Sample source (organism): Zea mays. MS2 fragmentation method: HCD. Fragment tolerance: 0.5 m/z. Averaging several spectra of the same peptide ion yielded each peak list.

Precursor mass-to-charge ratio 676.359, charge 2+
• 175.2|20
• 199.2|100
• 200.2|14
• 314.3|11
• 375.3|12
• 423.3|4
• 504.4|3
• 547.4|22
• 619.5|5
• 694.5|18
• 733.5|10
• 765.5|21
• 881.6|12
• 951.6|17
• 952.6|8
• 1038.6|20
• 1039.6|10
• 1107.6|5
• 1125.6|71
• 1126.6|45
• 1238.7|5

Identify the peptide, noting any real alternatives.
LLSSADAFTAIDK (0.99)

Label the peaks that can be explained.
a_2 199.2; b_3 314.3; y_3 375.3; y_5 547.4; y_6 694.5; y_7 765.5; y_9 951.6; y_9+i 952.6; y_10 1038.6; y_10+i 1039.6; y_11-18 1107.6; y_11 1125.6; y_11+i 1126.6; y_12 1238.7

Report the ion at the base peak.
The peak at m/z 199.2 comes from a_2, that is, the first 2 residues (LL), charge 1+, minus CO.

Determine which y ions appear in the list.
y3, y5, y6, y7, y9, y10, y11 and y12.

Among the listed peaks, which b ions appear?
b3.